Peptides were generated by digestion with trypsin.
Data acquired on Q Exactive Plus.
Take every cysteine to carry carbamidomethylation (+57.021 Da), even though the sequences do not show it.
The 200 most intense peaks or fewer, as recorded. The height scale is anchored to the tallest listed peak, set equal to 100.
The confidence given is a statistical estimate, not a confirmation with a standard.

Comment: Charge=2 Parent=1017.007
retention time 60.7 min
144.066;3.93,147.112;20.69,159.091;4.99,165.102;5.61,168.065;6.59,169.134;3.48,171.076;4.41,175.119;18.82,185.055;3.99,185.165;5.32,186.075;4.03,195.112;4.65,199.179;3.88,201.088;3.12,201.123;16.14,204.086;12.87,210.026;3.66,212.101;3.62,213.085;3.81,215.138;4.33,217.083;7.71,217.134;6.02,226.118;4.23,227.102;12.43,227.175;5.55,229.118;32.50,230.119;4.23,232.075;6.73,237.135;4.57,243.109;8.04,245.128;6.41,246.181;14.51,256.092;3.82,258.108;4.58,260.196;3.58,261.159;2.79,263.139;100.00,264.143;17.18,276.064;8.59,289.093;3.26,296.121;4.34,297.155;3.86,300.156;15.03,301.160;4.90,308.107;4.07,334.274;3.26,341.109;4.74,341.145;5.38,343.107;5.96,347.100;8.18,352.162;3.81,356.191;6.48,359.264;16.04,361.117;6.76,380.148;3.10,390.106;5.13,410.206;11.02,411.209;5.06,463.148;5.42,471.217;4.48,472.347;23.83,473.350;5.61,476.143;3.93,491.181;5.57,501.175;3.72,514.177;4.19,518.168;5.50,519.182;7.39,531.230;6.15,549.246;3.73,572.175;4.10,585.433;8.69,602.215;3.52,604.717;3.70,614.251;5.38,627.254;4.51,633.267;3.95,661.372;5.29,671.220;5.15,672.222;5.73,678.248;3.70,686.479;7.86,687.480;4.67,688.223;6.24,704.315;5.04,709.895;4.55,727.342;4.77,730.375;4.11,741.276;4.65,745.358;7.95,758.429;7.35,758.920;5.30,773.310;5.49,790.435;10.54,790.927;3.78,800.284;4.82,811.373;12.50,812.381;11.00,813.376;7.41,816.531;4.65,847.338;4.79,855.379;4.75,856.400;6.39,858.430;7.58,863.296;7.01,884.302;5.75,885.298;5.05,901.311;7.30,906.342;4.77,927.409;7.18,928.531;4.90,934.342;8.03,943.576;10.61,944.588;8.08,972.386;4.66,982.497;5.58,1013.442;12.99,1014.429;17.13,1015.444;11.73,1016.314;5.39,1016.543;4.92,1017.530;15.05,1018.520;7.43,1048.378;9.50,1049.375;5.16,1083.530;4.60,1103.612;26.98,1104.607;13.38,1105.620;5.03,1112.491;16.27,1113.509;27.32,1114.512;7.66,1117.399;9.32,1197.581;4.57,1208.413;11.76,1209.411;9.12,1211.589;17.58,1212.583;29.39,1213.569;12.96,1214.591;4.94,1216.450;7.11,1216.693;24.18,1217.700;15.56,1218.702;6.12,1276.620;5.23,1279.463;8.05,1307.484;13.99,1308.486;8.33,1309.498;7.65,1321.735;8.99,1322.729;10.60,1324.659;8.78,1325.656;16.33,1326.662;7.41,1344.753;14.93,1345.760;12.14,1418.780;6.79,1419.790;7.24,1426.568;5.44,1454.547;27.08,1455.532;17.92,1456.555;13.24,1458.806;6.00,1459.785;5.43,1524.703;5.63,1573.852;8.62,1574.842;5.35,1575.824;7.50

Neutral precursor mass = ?
M = (m/z − 1.00728) × 2 = 2031.999 Da.

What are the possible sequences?
VEACDNGALCQETILLVK
Confidence: very strong, 99%

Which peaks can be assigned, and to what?
- y1, 147.11
- y2, 246.18
- y3, 359.26
- y4, 472.35
- y5, 585.43
- y6, 686.48
- y8, 943.58
- y9, 1103.61
- y10, 1216.69
- y12, 1344.75
- y13, 1458.81
- b2, 229.12
- b3, 300.16
- y15-H2O^2, 858.43
- b6-NH3, 672.22
- b8-NH3, 800.28
- a2, 201.12
- int(NGA), 243.11
- int(EAC-H2O), 343.11
- int(ACD), 347.10
- int(NGAL), 356.19
- int(EAC), 361.12
- int(CDN), 390.11
- int(EACD), 476.14
- int(CQET), 519.18
- b2 isotope, 230.12
- b3 isotope, 301.16
- y4 isotope, 473.35
- y6 isotope, 687.48
- y9 isotope, 1104.61
- y9 2nd isotope, 1105.62
- y10 isotope, 1217.70
- y10 2nd isotope, 1218.70
- y12 isotope, 1345.76

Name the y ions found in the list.
y1, y2, y3, y4, y5, y6, y8, y9, y10, y12 and y13.

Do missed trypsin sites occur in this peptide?
The peptide contains none.

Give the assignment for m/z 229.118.
m/z 229.118 is labelled b2, which refers to the first 2 residues (VE), charge 1+.